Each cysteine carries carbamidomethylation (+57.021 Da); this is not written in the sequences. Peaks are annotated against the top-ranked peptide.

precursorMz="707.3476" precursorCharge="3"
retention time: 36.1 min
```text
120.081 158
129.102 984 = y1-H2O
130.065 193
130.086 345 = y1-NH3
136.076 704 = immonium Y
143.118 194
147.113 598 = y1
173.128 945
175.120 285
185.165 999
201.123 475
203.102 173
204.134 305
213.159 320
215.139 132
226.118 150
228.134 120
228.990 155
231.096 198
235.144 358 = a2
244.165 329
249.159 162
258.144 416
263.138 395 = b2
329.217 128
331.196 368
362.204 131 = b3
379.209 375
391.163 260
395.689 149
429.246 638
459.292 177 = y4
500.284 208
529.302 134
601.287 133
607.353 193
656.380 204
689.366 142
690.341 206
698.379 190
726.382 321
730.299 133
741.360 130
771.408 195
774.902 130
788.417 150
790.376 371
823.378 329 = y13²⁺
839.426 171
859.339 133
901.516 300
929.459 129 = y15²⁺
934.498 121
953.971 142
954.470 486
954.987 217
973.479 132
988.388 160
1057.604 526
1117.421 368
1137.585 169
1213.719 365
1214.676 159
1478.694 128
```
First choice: VYVIHEW[+31.9898]DDTQKDQALK - 35%; else none of these - 65%
Measured neutral mass: 2119.021 Da

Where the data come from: Enzyme: trypsin. The instrument in this experiment was Orbitrap Exploris 480; ions were fragmented by HCD.